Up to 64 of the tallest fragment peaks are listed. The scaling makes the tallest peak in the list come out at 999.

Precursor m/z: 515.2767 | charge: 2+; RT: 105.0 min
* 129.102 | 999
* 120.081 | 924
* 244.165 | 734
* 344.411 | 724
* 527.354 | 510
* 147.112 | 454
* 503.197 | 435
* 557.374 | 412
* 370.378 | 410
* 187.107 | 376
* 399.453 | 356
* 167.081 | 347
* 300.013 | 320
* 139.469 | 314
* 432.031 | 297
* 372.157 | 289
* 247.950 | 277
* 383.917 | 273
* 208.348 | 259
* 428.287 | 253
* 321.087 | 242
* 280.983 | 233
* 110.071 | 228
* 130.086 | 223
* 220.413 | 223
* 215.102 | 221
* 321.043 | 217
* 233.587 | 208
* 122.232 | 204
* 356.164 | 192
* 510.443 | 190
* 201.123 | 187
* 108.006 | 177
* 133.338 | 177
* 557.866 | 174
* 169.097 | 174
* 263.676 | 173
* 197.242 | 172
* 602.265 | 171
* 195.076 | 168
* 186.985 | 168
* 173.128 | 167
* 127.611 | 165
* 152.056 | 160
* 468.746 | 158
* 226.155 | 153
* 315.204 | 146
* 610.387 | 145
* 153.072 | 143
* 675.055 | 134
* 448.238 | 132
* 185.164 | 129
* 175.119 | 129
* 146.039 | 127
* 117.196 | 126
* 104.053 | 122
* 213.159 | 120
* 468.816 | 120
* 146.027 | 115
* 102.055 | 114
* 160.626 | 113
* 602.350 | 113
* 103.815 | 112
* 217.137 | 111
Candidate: [Gln->pyro-Glu]-QMIM[Oxidation]VLAPK
How sure: good
Lower-ranked matches: [Gln->pyro-Glu]-QM[Oxidation]IMVLAPK (speculative)
Elemental formula: C46H80N10O12S2
Calculated monoisotopic mass: 1028.5399 Da
Mass error: -1.0 ppm
Matched intensity: 28%
Bond coverage: 6 of 8
Protein match: Translation initiation factor IF-3 (infC, P0A709)
Protein positions: 169-177
Measured neutral mass: 1028.539 Da
Peak labels (first sequence): y1-H2O at 129.102 | y2 at 244.165 | y5 at 527.354 | y1 at 147.112 | b4 at 503.197 | y4 at 428.287 | y1-NH3 at 130.086 | b3 at 356.164 | b5 at 602.265 | y2-H2O at 226.155 | y3 at 315.204 | y6-CH4SO at 610.387 | Imm-M at 104.053

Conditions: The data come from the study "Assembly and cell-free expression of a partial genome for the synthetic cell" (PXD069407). A multicistronic plasmid carrying several genes relevant to a synthetic cell, forming a partial minimal genome, was expressed in the recombinant PURE cell-free system. Experimental condition: material: cell-free expression reaction (PURE system); time: 16 h at 37 °C; extract: tryptic digest. Peptides were generated by digestion with trypsin. Data acquired on Q Exactive.